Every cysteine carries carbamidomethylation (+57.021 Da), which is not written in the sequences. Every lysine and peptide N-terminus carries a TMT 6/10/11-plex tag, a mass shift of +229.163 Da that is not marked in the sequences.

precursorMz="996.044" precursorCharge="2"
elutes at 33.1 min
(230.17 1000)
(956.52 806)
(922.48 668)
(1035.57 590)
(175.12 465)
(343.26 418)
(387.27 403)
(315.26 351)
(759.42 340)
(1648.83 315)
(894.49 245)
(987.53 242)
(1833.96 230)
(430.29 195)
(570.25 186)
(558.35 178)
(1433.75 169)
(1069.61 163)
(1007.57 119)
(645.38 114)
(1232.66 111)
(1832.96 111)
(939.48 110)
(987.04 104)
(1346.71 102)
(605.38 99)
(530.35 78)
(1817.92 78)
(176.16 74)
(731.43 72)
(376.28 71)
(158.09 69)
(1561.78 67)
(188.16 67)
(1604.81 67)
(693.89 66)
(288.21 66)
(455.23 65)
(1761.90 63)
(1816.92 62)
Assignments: 158.09 y1-NH3+, 175.12 y1+, 230.17 tag ion, 288.21 y2+, 315.26 a1+, 343.26 b1+, 387.27 y3+, 430.29 b2+, 455.23 internal PTQQ, 530.35 a3+, 558.35 b3+, 570.25 internal PTQQD, 645.38 b4+, 731.43 a5+, 759.42 b5+, 894.49 a6+, 922.48 b6+, 939.48 y8-NH3+, 956.52 y8+, 987.04 prec-H2O++, 987.53 prec-NH3++, 1007.57 a7+, 1035.57 b7+, 1069.61 y9+, 1232.66 y10+, 1346.71 y11+, 1433.75 y12+, 1561.78 y13+, 1604.81 b12+, 1648.83 y14+
Putative peptide: ISQSNYIPTQQDVLR, 0.99
Modifications: only the fixed ones
Explained intensity: 90%
Cleavages seen: 10 of 14
From protein: Guanine nucleotide-binding protein G(i) subunit alpha-3 (GNAI3, P08754)
Residues: 162-176
Taxon: Homo sapiens
Order taken from the database: P8-D12

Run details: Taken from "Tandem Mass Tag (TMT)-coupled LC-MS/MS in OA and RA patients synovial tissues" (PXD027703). organism=Homo sapiens. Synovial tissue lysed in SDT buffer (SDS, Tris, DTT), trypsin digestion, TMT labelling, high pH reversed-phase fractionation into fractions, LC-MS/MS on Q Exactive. Sample conditions: run type: fraction series; material: synovial tissue; mixed groups: rheumatoid arthritis pools and osteoarthritis pools; extract: high pH reversed-phase peptide fraction. The proteins underwent trypsin digestion. Which instrument and fragmentation? Q Exactive and HCD.